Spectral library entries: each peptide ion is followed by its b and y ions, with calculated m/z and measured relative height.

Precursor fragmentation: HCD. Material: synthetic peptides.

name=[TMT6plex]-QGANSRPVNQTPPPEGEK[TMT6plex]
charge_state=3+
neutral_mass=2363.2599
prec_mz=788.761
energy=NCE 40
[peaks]
358.2288 / 310 = b1; 376.2757 / 470 = y1; 394.7212 / 320 = y5²⁺;
415.2502 / 140 = b2; 422.2354 / 120 = b6²⁺; 443.2476 / 720 = y6²⁺;
486.2874 / 140 = b3; 491.7740 / 190 = y7²⁺; 505.3183 / 110 = y2;
520.2960 / 50 = b8²⁺; 562.3398 / 630 = y3; 577.3174 / 180 = b9²⁺;
600.3303 / 180 = b4; 641.3467 / 290 = b10²⁺; 687.3623 / 140 = b5;
691.3824 / 220 = y4; 691.8705 / 240 = b11²⁺; 740.3969 / 80 = b12²⁺;
788.4351 / 1000 = y5; 843.4634 / 80 = b6; 885.4879 / 920 = y6;
982.5406 / 630 = y7; 1004.0265 / 80 = y17²⁺; 1083.5884 / 60 = y8;
1153.6276 / 120 = b9; 1382.7338 / 160 = b11
$$$$

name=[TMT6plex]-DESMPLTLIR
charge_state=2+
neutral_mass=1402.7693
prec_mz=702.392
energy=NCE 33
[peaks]
175.1190 / 270 = y1; 288.2030 / 20 = y2; 345.1971 / 1000 = b1;
401.2871 / 20 = y3; 474.2397 / 70 = b2; 502.3347 / 10 = y4;
561.2718 / 60 = b3; 692.3123 / 260 = b4; 712.4716 / 90 = y6;
789.3651 / 20 = b5; 843.5121 / 20 = y7; 902.4491 / 80 = b6;
930.5441 / 100 = y8; 1003.4968 / 80 = b7; 1059.5867 / 620 = y9;
1116.5808 / 70 = b8; 1229.6649 / 70 = b9
$$$$

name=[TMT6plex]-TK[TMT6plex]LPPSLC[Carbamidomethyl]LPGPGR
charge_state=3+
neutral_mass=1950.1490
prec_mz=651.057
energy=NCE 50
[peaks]
165.1002 / 30 = y3²⁺; 175.1190 / 570 = y1; 232.1404 / 50 = y2;
242.1373 / 20 = y5²⁺; 329.1932 / 210 = y3; 331.2179 / 500 = b1;
344.7415 / 1000 = b2²⁺; 386.2146 / 240 = y4; 401.2836 / 800 = b3²⁺;
449.8099 / 170 = b4²⁺; 483.2674 / 940 = y5; 541.8524 / 280 = b6²⁺;
596.3515 / 130 = y6; 598.3943 / 50 = b7²⁺; 688.4758 / 450 = b2;
756.3821 / 210 = y7; 801.5599 / 250 = b3; 869.4662 / 100 = y8;
956.4982 / 150 = y9; 1053.5510 / 230 = y10; 1082.6974 / 30 = b6;
1150.6038 / 270 = y11; 1263.6877 / 30 = y12
$$$$

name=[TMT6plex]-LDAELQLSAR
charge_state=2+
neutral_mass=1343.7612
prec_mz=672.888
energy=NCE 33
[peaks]
175.1190 / 610 = y1; 246.1561 / 90 = y2; 333.1881 / 110 = y3;
343.2543 / 390 = b1; 446.2722 / 100 = y4; 458.2812 / 1000 = b2;
529.3184 / 150 = b3; 574.3307 / 100 = y5; 658.3609 / 830 = b4;
687.4148 / 400 = y6; 771.4450 / 380 = b5; 816.4574 / 130 = y7;
887.4945 / 880 = y8; 899.5035 / 620 = b6; 1002.5214 / 490 = y9;
1012.5876 / 210 = b7; 1099.6196 / 150 = b8; 1170.6567 / 100 = b9
$$$$

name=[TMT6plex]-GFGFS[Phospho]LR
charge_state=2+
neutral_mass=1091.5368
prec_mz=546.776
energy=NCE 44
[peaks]
175.1190 / 1000 = y1; 287.1917 / 230 = b1; 288.2030 / 320 = y2;
434.2601 / 260 = b2; 491.2816 / 680 = b3; 638.3500 / 270 = b4
$$$$

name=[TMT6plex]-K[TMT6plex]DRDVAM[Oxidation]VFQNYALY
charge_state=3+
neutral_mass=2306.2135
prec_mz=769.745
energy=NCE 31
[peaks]
182.0812 / 457 = y1; 295.1652 / 609 = y2; 351.7312 / 65 = b2²⁺;
487.2952 / 130 = b4²⁺; 529.2657 / 22 = y4; 536.8294 / 22 = b5²⁺;
587.4281 / 22 = b1; 645.8657 / 217 = b7²⁺; 695.3998 / 326 = b8²⁺;
702.4550 / 87 = b2; 768.9341 / 413 = b9²⁺; 832.9634 / 370 = b10²⁺;
889.9848 / 1000 = b11²⁺; 971.5165 / 326 = b12²⁺; 1007.0350 / 370 = b13²⁺
$$$$

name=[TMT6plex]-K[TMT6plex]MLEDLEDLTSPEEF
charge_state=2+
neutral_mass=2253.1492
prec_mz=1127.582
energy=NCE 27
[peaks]
166.0863 / 30 = y1; 295.1288 / 60 = y2; 424.1714 / 30 = y3;
521.2242 / 1000 = y4; 587.4281 / 60 = b1; 608.2562 / 280 = y5;
659.3781 / 80 = b7²⁺; 709.3039 / 50 = y6; 716.8915 / 520 = b8²⁺;
718.4686 / 30 = b2; 773.4336 / 330 = b9²⁺; 822.3880 / 40 = y7;
823.9574 / 370 = b10²⁺; 831.5527 / 20 = b3; 867.4734 / 340 = b11²⁺;
937.4149 / 10 = y8; 960.5953 / 50 = b4; 980.5211 / 140 = b13²⁺;
1045.0424 / 210 = b14²⁺; 1075.6222 / 120 = b5; 1179.5416 / 10 = y10;
1188.7063 / 40 = b6; 1317.7489 / 70 = b7; 1432.7758 / 100 = b8;
1545.8599 / 80 = b9; 1646.9075 / 70 = b10; 1733.9396 / 70 = b11
$$$$

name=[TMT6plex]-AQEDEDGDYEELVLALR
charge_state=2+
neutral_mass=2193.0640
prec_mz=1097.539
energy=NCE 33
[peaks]
175.1190 / 480 = y1; 288.2030 / 80 = y2; 301.2073 / 470 = b1;
359.2401 / 140 = y3; 429.2659 / 330 = b2; 472.3242 / 170 = y4;
558.3085 / 270 = b3; 571.3926 / 110 = y5; 673.3354 / 670 = b4;
684.4767 / 290 = y6; 802.3781 / 230 = b5; 813.5193 / 210 = y7;
917.4050 / 680 = b6; 942.5618 / 80 = y8; 974.4265 / 80 = b7;
1089.4534 / 950 = b8; 1105.6252 / 890 = y9; 1220.6521 / 70 = y10;
1252.5167 / 200 = b9; 1277.6736 / 1000 = y11; 1381.5593 / 200 = b10;
1392.7006 / 220 = y12; 1510.6019 / 340 = b11; 1521.7432 / 420 = y13;
1623.6859 / 140 = b12; 1636.7700 / 190 = y14; 1722.7544 / 100 = b13;
1765.8126 / 120 = y15; 1835.8384 / 50 = b14; 1893.8712 / 80 = y16;
1906.8755 / 20 = b15
$$$$

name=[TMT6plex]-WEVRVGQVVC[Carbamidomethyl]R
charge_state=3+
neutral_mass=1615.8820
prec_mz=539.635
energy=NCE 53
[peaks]
175.1190 / 900 = y1; 267.1469 / 40 = y4²⁺; 335.1496 / 240 = y2;
400.7345 / 150 = b4²⁺; 416.2495 / 550 = b1; 434.2180 / 190 = y3;
478.7794 / 100 = b6²⁺; 533.2864 / 140 = y4; 536.8058 / 40 = y9²⁺;
542.8087 / 130 = b7²⁺; 545.2921 / 1000 = b2; 601.3271 / 20 = y10²⁺;
644.3605 / 190 = b3; 718.3665 / 230 = y6; 817.4349 / 140 = y7
$$$$

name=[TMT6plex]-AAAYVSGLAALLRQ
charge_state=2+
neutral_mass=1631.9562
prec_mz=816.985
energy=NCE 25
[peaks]
301.2073 / 360 = b1; 303.1775 / 110 = y2; 372.2444 / 330 = b2;
416.2616 / 40 = y3; 443.2816 / 380 = b3; 529.3456 / 60 = y4;
600.3828 / 70 = y5; 606.3448 / 330 = b4; 671.4199 / 90 = y6;
705.4133 / 390 = b5; 743.9508 / 1000 = b13²⁺; 784.5040 / 50 = y7;
792.4453 / 180 = b6; 841.5254 / 190 = y8; 849.4668 / 50 = b7;
928.5574 / 390 = y9; 962.5508 / 110 = b8; 1027.6259 / 210 = y10;
1033.5880 / 130 = b9; 1104.6251 / 90 = b10; 1190.6892 / 210 = y11;
1217.7091 / 80 = b11; 1261.7263 / 200 = y12; 1330.7932 / 60 = b12;
1332.7634 / 200 = y13
$$$$

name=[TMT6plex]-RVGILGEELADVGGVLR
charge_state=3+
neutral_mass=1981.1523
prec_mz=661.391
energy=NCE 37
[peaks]
175.1190 / 280 = y1; 193.6393 / 30 = b1²⁺; 271.6842 / 40 = b3²⁺;
288.2030 / 30 = y2; 328.2263 / 50 = b4²⁺; 384.7683 / 80 = b5²⁺;
386.2713 / 30 = b1; 387.2714 / 20 = y3; 413.2790 / 90 = b6²⁺;
444.2929 / 70 = y4; 477.8003 / 400 = b7²⁺; 501.3144 / 460 = y5;
542.3217 / 1000 = b8²⁺; 598.8636 / 420 = b9²⁺; 600.3828 / 770 = y6;
634.3822 / 220 = b10²⁺; 691.8957 / 990 = b11²⁺; 715.4097 / 460 = y7;
741.4299 / 70 = b12²⁺; 769.9406 / 100 = b13²⁺; 786.4468 / 540 = y8;
798.4514 / 250 = b14²⁺; 798.9514 / 180 = y16²⁺; 825.5508 / 40 = b6;
847.9855 / 60 = b15²⁺; 899.5309 / 210 = y9; 904.5276 / 30 = b16²⁺;
954.5934 / 80 = b7; 1028.5735 / 110 = y10; 1083.6360 / 140 = b8;
1157.6161 / 20 = y11; 1196.7201 / 20 = b9; 1214.6376 / 70 = y12;
1267.7572 / 10 = b10; 1327.7216 / 20 = y13; 1382.7841 / 30 = b11;
1595.8954 / 10 = b14; 1596.8955 / 10 = y16
$$$$